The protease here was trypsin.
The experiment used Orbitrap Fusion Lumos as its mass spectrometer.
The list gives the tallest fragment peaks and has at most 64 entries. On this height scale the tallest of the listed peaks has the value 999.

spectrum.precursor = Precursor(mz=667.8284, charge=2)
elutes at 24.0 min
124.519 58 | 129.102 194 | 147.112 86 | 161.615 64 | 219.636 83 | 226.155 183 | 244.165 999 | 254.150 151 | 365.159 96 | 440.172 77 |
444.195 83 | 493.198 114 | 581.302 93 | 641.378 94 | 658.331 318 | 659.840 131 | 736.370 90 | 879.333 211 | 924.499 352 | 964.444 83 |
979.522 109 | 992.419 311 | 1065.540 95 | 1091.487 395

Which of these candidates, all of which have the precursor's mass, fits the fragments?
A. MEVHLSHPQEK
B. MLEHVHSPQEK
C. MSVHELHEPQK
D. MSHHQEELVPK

Answer D: MSHHQEELVPK. b and y ions matched to peaks: 1 for A, 1 for B, 1 for C and 8 for D.

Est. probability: 0.99
Peak assignments:
y1-18	129.10
y1	147.11
y2-18	226.16
y2	244.17
b7^2	440.17
b4	493.20
b7	879.33
y8	979.52
b8	992.42
b9	1091.49